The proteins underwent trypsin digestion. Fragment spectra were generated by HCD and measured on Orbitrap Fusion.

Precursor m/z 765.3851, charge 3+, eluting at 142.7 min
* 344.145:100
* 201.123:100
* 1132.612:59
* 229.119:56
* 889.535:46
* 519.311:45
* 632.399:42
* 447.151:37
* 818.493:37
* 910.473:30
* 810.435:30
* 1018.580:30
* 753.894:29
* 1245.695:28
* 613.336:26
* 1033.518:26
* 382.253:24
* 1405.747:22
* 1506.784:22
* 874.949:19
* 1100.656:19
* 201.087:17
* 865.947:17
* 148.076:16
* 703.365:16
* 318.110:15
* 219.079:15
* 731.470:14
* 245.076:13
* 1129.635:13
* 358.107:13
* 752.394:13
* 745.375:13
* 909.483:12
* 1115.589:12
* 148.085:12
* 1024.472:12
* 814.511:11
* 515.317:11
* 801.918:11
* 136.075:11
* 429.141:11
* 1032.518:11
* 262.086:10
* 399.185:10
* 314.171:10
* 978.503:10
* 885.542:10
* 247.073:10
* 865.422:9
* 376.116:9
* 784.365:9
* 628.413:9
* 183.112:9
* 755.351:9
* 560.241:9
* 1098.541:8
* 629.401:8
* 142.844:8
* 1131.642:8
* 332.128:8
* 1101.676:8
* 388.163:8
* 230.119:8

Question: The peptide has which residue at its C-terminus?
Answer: K, that is, lysine.

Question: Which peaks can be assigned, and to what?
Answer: y(3) at 382.25 | y(4) at 519.31 | y(5) at 632.40 | y(6) at 731.47 | y(7) at 818.49 | y(8) at 889.54 | y(9) at 1018.58 | y(10) at 1132.61 | y(11) at 1245.70 | y(12) at 1405.75 | y(12) 2+ at 703.37 | y(13) at 1506.78 | y(13) 2+ at 753.89 | y(14) 2+ at 810.44 | y(15) 2+ at 874.95 | y(16) 2+ at 910.47 | y(18) 2+ at 1033.52 | b(2) at 229.12 | b(3) at 344.15 | y(10)-NH3 at 1115.59 | y(13)-NH3 2+ at 745.38 | y(14)-NH3 2+ at 801.92 | y(15)-H2O 2+ at 865.95 | a(2) at 201.12 | internal AE at 201.09 | internal DM-CO at 219.08 | internal ED at 245.08 | internal DM at 247.07 | internal TC[Carbamidomethyl] at 262.09 | internal AEL at 314.17 | internal DMA at 318.11 | internal MAE at 332.13 | internal EDM-H2O at 358.11 | internal EDM at 376.12 | internal C[Carbamidomethyl]LN at 388.16 | internal EDMA at 447.15

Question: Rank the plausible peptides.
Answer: VEDMAELTC[Carbamidomethyl]LNEASVLHNLK[Label:13C(6)15N(2)]
Match confidence: 90%
Other possibilities: none